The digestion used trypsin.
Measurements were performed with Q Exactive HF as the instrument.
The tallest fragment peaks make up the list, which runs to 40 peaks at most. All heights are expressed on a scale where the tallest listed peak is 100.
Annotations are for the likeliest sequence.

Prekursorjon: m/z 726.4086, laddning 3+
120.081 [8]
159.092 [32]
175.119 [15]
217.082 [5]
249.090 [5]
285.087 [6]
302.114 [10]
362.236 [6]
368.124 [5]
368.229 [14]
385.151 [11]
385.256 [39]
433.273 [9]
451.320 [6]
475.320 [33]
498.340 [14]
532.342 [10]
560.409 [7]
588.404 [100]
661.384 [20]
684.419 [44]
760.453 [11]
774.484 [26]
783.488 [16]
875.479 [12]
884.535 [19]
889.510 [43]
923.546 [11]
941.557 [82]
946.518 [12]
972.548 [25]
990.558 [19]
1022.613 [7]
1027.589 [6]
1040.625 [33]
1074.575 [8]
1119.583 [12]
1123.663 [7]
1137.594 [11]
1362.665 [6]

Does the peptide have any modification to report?
Yes, the peptide has a TMTpro tag on the N-terminus and oxidation on M7.

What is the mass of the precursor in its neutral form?
Result 2176.204 Da; calc: (m/z − 1.00728) × 3.

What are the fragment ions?
* 175.119 = y1 +R
* 385.256 = y3 +PL
* 498.340 = y4 +I
* 684.419 = y5 +W
* 783.488 = y6 +V
* 884.535 = y7 +T
* 941.557 = y8 +G
* 1040.625 = y9 +V
* 362.236 = b1 +[TMTpro]-G
* 475.320 = b2 +L
* 588.404 = b3 +I
* 774.484 = b4 +W
* 889.510 = b5 +D
* 990.558 = b6 +T
* 1137.594 = b7 +M[Oxidation]
* 368.229 = y3-NH3
* 923.546 = y8-H2O
* 1022.613 = y9-H2O
* 1123.663 = y10-CH4SO
* 972.548 = b6-H2O
* 1119.583 = b7-H2O
* 560.409 = a3
* 217.082 = int DT
* 249.090 = int TM[Oxidation]
* 302.114 = int WD
* 159.092 = Imm-W

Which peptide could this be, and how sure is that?
[TMTpro]-GLIWDTM[Oxidation]VGTVWIPLR - confident

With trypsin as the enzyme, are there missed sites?
The peptide contains none.